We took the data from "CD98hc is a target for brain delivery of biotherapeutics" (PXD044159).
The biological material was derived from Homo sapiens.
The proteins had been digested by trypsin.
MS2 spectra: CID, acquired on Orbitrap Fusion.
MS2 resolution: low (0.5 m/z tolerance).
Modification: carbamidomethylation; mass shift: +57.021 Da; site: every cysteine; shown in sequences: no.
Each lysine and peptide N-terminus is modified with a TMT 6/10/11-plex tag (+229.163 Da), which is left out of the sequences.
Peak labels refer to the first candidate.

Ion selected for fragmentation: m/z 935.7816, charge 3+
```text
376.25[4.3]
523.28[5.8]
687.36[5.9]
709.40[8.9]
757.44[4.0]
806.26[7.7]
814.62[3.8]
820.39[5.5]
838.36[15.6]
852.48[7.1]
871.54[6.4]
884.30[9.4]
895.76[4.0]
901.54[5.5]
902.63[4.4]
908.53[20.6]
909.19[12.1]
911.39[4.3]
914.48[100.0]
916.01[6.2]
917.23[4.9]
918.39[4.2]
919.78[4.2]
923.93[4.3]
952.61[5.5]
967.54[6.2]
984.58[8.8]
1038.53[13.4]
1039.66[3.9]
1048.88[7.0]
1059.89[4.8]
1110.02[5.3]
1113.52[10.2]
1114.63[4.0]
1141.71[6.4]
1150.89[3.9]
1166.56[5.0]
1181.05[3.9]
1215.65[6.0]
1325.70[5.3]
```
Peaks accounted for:
y1 +K: 376.25
y2 +F: 523.28
y3 +W: 709.40
y4 +E: 838.36
y5 +E: 967.54
y6 +A: 1038.53
y7 +Q: 1166.56
y15(2+): 1059.89
y17(2+) +LE: 1181.05
b4: 687.36
b8: 1113.52
b13(2+): 884.30
b15(2+) +AE: 984.58
b16(2+) +E: 1048.88
b18(2+) +WF: 1215.65
b5-17: 757.44
y6 M+1: 1039.66
b8 M+1: 1114.63
Matches:
- SQLESHSDQNM[Oxidation]HQAEEWFK: 0.99
Chemical formula: C115[13C]8H183N31[15N]2O40S | Calculated mass: 2804.3230 Da | Bond coverage: 10 of 18 | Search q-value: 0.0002 | Protein's organism: Homo sapiens | Order not shown by the fragments: S1-Q2, L3-E4, S5-D8, Q9-H12